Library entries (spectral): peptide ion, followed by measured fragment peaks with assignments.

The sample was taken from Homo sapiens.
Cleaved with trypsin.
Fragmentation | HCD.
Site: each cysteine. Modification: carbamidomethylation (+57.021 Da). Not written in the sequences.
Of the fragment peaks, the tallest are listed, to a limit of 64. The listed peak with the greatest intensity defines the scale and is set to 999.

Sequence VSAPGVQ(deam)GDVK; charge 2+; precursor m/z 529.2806
(100.11, 42)
(101.07, 35)
(102.06, 53)
(110.07, 48)
(120.08, 94)
(127.09, 46) internal PG-CO
(129.10, 242) y1-H2O
(130.09, 166) y1-NH3
(136.08, 82)
(141.10, 113)
(147.11, 308) y1
(155.08, 120) internal PG
(159.08, 30) internal SA
(159.11, 210) a2
(169.10, 710) b2-H2O
(175.12, 40)
(187.11, 480) b2
(192.84, 93)
(195.11, 69)
(200.14, 90)
(201.12, 48) internal VQ(deam)-CO
(215.10, 80) internal DV
(215.14, 37)
(218.15, 40)
(226.15, 31)
(227.10, 49)
(229.12, 31) internal VQ(deam)
(240.13, 394) b3-H2O
(246.18, 420) y2
(254.15, 74) internal PGV
(258.15, 40) b3
(260.20, 111)
(270.11, 44)
(302.14, 32)
(329.15, 78)
(355.20, 40) b4
(383.19, 87) internal PGVQ(deam)
(400.71, 924) y8++
(418.23, 112) y4
(436.23, 130) y9++
(464.21, 31)
(487.25, 98)
(496.75, 93)
(509.24, 47)
(537.23, 60)
(547.27, 155) y5
(555.24, 457) internal PGVQ(deam)GD
(571.28, 46)
(598.28, 39)
(616.29, 116)
(626.27, 66)
(646.34, 100) y6
(654.31, 64)
(703.36, 390) y7
(729.38, 32)
(733.31, 89)
(782.41, 37) y8-H2O
(797.30, 68)
(800.42, 999) y8
(826.39, 30)
(832.42, 30)
(843.42, 72)
(871.45, 209) y9
(958.49, 270) y10
Posterior probability: 99%

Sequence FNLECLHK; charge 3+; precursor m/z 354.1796
(102.06, 34) Imm-E
(103.05, 52)
(110.07, 195) Imm-H
(120.08, 999) Imm-F
(129.10, 112) y1-H2O
(130.09, 88) y1-NH3
(133.04, 27) Imm-C(cam)
(136.08, 31)
(141.10, 24)
(147.11, 116) y1
(155.12, 32)
(156.08, 28)
(163.11, 26)
(175.12, 47)
(183.11, 75)
(187.11, 59)
(197.13, 22)
(199.18, 125)
(200.14, 112)
(201.12, 25)
(211.11, 21)
(215.14, 44)
(217.10, 45)
(219.15, 22)
(227.18, 25)
(232.14, 31)
(233.17, 38)
(234.15, 24)
(251.15, 32) internal LH
(258.15, 18)
(260.20, 17)
(262.12, 24) b2
(266.16, 50) y2-H2O
(267.11, 111)
(283.17, 35)
(284.17, 85) y2
(285.01, 32)
(301.18, 71)
(306.12, 132)
(317.22, 24)
(318.12, 35)
(319.19, 124)
(334.66, 31) y5-H2O++
(336.13, 27)
(337.20, 91)
(381.21, 17)
(397.26, 20) y3
(400.21, 21) y6++
(405.20, 19)
(411.18, 24) internal CLH
(419.20, 21)
(446.26, 28)
(448.72, 18) y7-NH3++
(466.24, 21)
(478.28, 43)
(479.28, 90)
(540.22, 22)
(557.29, 64) y4
(587.29, 17)
(592.37, 30)
(593.33, 42)
(668.32, 41) y5-H2O
(686.33, 82) y5
(809.40, 22)
Posterior probability: 99%